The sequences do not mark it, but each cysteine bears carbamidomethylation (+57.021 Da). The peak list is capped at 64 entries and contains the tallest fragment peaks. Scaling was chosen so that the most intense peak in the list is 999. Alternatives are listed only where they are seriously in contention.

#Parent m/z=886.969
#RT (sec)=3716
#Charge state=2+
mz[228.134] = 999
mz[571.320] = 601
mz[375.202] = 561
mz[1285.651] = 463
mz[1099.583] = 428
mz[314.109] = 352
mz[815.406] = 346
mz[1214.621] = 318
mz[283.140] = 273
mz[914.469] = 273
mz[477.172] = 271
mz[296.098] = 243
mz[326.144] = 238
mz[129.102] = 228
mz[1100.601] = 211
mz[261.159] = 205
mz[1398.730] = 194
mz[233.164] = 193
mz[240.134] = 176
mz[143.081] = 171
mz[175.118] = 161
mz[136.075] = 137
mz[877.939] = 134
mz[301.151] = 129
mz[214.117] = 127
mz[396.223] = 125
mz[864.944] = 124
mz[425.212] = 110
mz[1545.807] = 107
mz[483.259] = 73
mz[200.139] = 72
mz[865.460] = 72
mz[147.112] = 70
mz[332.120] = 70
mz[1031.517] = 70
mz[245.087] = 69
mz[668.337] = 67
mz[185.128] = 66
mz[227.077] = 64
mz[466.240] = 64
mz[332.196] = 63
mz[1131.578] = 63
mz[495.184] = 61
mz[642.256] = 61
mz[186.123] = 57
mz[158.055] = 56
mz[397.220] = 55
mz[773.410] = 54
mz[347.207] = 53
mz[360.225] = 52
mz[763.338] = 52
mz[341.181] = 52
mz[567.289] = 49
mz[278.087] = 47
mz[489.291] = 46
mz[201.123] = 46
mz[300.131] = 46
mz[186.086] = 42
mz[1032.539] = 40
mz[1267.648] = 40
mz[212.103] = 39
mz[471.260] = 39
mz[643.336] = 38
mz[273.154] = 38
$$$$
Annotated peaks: {"175.118": "y1 +R", "466.240": "y4 +GFS", "567.289": "y5 +T", "668.337": "y6 +T", "815.406": "y7 +F", "914.469": "y8 +V", "1099.583": "y10 +GK", "1214.621": "y11 +D", "1285.651": "y12 +A", "643.336": "y12^2+", "1398.730": "y13 +L", "1545.807": "y14 +F", "773.410": "y14^2+", "228.134": "b2 +(carb)-AI", "375.202": "b3 +F", "1267.648": "y12-18", "471.260": "b9-17^2+", "200.139": "a2", "347.207": "a3", "185.128": "int(LA)", "186.123": "int(GK)", "233.164": "int(IF-28)", "261.159": "int(IF)", "301.151": "int(DGK)", "332.196": "int(FLA)"}
Proposed sequence: (carb)-AIFLADGKVFTTGFSR - 0.99
Mods: carbamylation on the N-terminus; Chemical formula: C82H125N21O23; Taxon: Homo sapiens; Neutral mass: 1771.923 Da; Stretches of unproven order: A1-I2, G7-K8, G13-S15

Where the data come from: The analysed material came from Homo sapiens. Digestion enzyme: trypsin. Precursor fragmentation: HCD.